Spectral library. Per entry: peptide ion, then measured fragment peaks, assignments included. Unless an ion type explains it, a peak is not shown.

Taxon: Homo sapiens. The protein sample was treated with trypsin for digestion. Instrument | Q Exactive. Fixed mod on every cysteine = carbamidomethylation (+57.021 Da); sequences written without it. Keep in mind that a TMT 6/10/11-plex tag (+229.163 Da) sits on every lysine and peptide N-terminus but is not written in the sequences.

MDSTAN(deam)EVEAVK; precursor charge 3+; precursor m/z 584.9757
155.0811 (5)(internal-TA-H2O) 173.0919 (5)(internal-TA) 187.0709 (6)(internal-AN(deam))
201.0866 (4)(internal-EA) 201.1229 (9)(internal-EV-CO) 217.0815 (5)(internal-N(deam)E-CO)
229.1179 (9)(internal-EV) 230.1697 (51)(cleaved tag) 245.0762 (16)(internal-N(deam)E)
333.2148 (6)(a1) 361.2097 (9)(b1) 376.2748 (99)(y1)
475.3431 (50)(y2) 476.2366 (33)(b2) 535.2712 (4)(a3)
545.2584 (6)(b3-H2O) 546.3801 (45)(y3) 563.2681 (17)(b3)
636.3207 (9)(a4) 646.3054 (22)(b4-H2O) 657.4118 (9)(y4-H2O)
664.3154 (31)(b4) 675.4219 (32)(y4) 707.3572 (8)(a5)
717.3435 (5)(b5-H2O) 735.3518 (23)(b5) 774.4912 (4)(y5)
832.3673 (4)(b6-H2O) 850.3788 (100)(b6) 951.4233 (12)(a7)
961.4124 (3)(b7-H2O) 979.4208 (55)(b7)
Probability correct: 99%

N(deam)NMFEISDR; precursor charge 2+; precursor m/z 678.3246
112.0865 (9)(Imm-R-NH3) 120.0807 (60)(Imm-F) 158.0923 (29)(y1-NH3)
175.1188 (91)(y1) 230.1698 (100)(cleaved tag) 345.1964 (43)(b1)
377.1787 (7)(y3) 459.2402 (16)(b2) 490.2619 (10)(y4)
590.2806 (23)(b3) 709.3548 (12)(a4) 737.3478 (14)(b4)
838.3962 (8)(a5) 866.3890 (21)(b5) 897.4114 (10)(y7)
1011.4553 (27)(y8)
Probability correct: 99%

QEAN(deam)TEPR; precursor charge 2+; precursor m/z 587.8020
112.0866 (8)(Imm-R-NH3) 157.1083 (4)(y1-H2O) 158.0923 (16)(y1-NH3)
175.1190 (51)(y1) 199.1083 (2)(internal-EP-CO) 209.0924 (2)(internal-EP-H2O)
227.1021 (3)(internal-EP) 230.1702 (32)(cleaved tag) 254.1613 (3)(y2-H2O)
255.1451 (37)(y2-NH3) 272.1715 (100)(y2) 330.2337 (13)(a1)
358.2281 (18)(b1) 401.2163 (2)(y3) 459.2775 (8)(a2)
487.2714 (25)(b2) 502.2617 (47)(y4) 530.3150 (3)(a3)
558.3087 (16)(b3) 617.2901 (6)(y5) 673.3358 (37)(b4)
688.3279 (3)(y6) 756.3714 (5)(b5-H2O) 774.3848 (9)(b5)
817.3676 (2)(y7) 875.4340 (5)(a6) 903.4267 (7)(b6)
Probability correct: 90%